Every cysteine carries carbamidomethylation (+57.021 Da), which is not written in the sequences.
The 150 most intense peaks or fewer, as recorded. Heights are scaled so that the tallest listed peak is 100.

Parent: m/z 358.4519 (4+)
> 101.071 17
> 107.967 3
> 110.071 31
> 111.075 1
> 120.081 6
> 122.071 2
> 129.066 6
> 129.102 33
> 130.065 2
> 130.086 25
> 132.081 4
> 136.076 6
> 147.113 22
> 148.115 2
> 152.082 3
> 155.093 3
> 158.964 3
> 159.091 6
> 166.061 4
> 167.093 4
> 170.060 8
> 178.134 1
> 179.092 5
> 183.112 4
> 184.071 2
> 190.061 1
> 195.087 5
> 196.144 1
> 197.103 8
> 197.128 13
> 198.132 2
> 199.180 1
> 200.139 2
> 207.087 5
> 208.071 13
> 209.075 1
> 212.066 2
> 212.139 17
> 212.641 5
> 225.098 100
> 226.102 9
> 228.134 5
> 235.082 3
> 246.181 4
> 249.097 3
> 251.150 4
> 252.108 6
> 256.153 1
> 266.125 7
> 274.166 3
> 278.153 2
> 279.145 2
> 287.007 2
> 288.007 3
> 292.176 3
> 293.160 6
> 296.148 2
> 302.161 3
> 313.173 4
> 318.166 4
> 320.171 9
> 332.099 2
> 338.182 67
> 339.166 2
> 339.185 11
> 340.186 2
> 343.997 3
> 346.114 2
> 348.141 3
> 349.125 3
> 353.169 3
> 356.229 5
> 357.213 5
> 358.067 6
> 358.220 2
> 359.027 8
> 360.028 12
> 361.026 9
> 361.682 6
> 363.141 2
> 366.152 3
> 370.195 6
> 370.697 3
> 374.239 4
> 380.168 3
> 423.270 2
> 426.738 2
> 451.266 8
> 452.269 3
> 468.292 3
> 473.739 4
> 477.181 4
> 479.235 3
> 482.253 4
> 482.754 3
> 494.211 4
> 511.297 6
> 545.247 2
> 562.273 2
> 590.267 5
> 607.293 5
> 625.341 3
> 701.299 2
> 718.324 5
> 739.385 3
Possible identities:
1. SHLLQLNNHQVK - 99%
Modifications: none | Formula: C62H103N21O18 | Bond coverage: 10 of 11 | Observed mass: 1429.778 Da
Peak annotations:
- b2+, 225.098
- b3+, 338.182
- y1-H2O+, 129.102
- imm H, 110.071
- y1-NH3+, 130.086
- y1+, 147.113
- imm Q, 101.071
- b3+ isotope, 339.185
- b2+ isotope, 226.102
- b3-H2O+, 320.171
- a2+, 197.103
- b4+, 451.266
- int. HQ, 266.125
- y6-NH3++, 361.682
- y6++, 370.195
- int. NH, 252.108
- y4+, 511.297
- y3-H2O+, 356.229
- b2-H2O+, 207.087
- int. LN, 228.134
- y3+, 374.239
- y5++, 313.173
- int. NNHQ, 494.211
- int. HL, 251.150
- y2+, 246.181
- y8-NH3++, 482.253
- y5+, 625.341
- b4+ isotope, 452.269
- int. NNH, 366.152
- y8-NH3++ isotope, 482.754
- y6++ isotope, 370.697
- int. NHQ, 380.168
- y6+, 739.385
- int. LNNH, 479.235
- y7++, 426.738
- int. LN-CO, 200.139
- b3+ 2nd isotope, 340.186
- a4+, 423.270
- y1+ isotope, 148.115
- y4++, 256.153
- imm H isotope, 111.075

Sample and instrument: Sampled organism(s): Rattus norvegicus. The sample: method: nanoLC-MS/MS, data-dependent acquisition, label-free. Digestion of the proteins employed trypsin.